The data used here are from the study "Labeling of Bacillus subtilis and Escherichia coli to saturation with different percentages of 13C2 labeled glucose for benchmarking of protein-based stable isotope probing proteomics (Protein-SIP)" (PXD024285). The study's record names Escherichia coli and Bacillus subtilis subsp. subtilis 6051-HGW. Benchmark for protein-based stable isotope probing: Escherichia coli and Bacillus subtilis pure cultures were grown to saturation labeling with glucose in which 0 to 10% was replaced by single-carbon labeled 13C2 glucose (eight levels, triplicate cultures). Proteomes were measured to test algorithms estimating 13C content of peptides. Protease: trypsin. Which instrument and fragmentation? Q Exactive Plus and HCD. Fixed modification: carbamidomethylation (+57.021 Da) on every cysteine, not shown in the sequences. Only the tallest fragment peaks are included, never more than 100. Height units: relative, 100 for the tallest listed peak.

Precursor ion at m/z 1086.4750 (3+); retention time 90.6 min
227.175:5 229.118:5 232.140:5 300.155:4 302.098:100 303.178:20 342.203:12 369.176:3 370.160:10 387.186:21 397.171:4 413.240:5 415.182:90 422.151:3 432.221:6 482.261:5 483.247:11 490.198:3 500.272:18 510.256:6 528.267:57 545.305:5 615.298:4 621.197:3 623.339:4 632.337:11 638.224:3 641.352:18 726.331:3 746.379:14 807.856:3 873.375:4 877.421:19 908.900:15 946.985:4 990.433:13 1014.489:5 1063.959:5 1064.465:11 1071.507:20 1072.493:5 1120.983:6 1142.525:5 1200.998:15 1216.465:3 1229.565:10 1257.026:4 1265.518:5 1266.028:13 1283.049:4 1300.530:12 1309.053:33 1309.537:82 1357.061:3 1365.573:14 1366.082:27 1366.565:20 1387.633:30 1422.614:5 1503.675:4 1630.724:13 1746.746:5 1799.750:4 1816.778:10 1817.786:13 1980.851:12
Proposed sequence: DADLLISECNFYADQDGTSAGHMNSLEAGR [very strong, 99%]
Chemical formula: C134H205N39O52S2
Calculated mass: 3256.4037 Da
Precursor mass error: -0.2 ppm
Intensity explained: 80%
Species: Bacillus subtilis
Observed mass: 3256.403 Da
Residues the ladder does not order: D1-D3, Q15-D16, G17-T18, G29-R30
Marked peaks: 227.175 [internal-LL] | 229.118 [internal-DL] | 232.140 [y2] | 300.155 [internal-ADL] | 302.098 [b3] | 303.178 [y3] | 342.203 [internal-DLL] | 387.186 [a4] | 397.171 [b4-18] | 413.240 [internal-ADLL] | 415.182 [b4] | 422.151 [internal-CNF] | 432.221 [y4] | 490.198 [internal-ISEC] | 500.272 [a5] | 510.256 [b5-18] | 528.267 [b5] | 545.305 [y5] | 615.298 [y12^2] | 623.339 [b6-18] | 632.337 [y6] | 641.352 [b6] | 746.379 [y7] | 873.375 [y17^2] | 877.421 [y8] | 908.900 [y18^2] | 990.433 [y19^2] | 1014.489 [y9] | 1063.959 [y20^2] | 1064.465 [y20^2 isotope] | 1071.507 [y10] | 1120.983 [y21^2] | 1142.525 [y11] | 1200.998 [y22^2] | 1229.565 [y12] | 1257.026 [y23-17^2] | 1265.518 [y23^2] | 1266.028 [y23^2 isotope] | 1300.530 [y24-17^2] | 1309.053 [y24^2] | 1357.061 [b25^2] | 1365.573 [y25^2] | 1366.082 [y25^2 isotope] | 1387.633 [y14] | 1630.724 [y16] | 1799.750 [y18-17] | 1816.778 [y18] | 1817.786 [y18 isotope]